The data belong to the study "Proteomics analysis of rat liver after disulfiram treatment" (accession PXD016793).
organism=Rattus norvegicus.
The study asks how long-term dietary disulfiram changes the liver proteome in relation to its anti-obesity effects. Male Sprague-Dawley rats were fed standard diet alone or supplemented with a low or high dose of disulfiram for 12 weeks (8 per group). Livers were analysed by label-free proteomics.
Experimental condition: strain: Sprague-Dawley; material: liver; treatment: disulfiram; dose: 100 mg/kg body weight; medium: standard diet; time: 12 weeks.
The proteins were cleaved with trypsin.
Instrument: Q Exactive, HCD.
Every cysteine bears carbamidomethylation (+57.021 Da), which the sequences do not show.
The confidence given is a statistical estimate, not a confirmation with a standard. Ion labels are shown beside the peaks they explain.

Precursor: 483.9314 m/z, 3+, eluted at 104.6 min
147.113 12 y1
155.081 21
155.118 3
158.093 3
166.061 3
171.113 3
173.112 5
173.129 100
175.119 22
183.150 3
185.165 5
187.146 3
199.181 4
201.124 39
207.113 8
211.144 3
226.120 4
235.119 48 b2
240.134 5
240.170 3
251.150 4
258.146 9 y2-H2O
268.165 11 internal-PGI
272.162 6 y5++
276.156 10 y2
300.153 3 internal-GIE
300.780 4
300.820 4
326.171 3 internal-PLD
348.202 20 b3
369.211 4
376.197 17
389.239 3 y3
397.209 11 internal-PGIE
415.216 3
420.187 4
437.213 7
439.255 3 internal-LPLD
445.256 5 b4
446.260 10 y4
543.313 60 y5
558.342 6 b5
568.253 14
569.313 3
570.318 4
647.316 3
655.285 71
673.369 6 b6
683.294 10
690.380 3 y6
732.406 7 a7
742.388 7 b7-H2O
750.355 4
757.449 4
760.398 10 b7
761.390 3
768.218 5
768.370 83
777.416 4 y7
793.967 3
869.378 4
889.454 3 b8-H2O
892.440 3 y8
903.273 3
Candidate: PHLPLDSFPGIEK, 99%
Modified residues: none
Chemical formula: C68H104N16O19
Calculated monoisotopic mass: 1448.7664 Da
Intensity explained: 35%
Bond coverage: 11 of 12
Taxon: Rattus norvegicus
Neutral mass: 1448.772 Da